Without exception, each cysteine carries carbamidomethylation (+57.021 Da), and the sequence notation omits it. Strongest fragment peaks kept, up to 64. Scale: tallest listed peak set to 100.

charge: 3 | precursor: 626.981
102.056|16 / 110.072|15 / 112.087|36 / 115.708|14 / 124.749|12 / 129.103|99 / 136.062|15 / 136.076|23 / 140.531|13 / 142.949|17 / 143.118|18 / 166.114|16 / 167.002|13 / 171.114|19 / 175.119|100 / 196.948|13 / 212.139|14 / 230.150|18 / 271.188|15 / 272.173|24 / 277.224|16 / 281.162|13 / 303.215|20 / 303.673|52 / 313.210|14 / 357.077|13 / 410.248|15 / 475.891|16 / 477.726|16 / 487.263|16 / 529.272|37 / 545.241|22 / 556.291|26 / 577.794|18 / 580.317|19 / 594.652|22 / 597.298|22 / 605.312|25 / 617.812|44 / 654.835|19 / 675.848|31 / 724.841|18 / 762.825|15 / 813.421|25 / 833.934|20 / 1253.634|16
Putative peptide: unassigned
Measured neutral mass: 1877.921 Da

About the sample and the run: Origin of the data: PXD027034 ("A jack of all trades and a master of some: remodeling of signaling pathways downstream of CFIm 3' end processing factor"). Organism of origin: Homo sapiens. Recorded for this sample: material: cultured cells (cell line). Instrument for these spectra: Q Exactive HF.